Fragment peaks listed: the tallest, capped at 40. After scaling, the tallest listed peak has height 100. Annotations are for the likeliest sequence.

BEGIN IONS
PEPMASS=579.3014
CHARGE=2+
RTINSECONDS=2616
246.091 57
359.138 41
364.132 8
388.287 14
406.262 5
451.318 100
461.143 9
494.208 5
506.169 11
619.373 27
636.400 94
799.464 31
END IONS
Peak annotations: 246.09: internal MN, 359.14: b3, 451.32: y1, 619.37: y3-NH3, 636.40: y3, 799.46: y4
Hits:
#1 (ac)-AMNYNAK(tmtpro)	0.95
Theoretical neutral mass: 1156.5871 Da
Mass error: +1.0 ppm
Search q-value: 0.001
Source protein: Cell cycle control protein 50A (TMEM30A, Q9NV96)
Protein's organism: Homo sapiens
Stretches of unproven order: A1-N3, N5-A6

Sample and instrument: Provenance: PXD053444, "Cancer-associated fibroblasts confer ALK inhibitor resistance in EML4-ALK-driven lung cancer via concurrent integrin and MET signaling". The material is from Homo sapiens. Sample details: run type: fraction series; extract: whole proteome (no phospho-enrichment); tmt channels: vehicle (DMSO) or ALK inhibitor (AL1), monoculture or coculture with fibroblasts, 4 replicates each; fraction: 09. Digestion was done with trypsin. What were the spectra measured on? Q Exactive.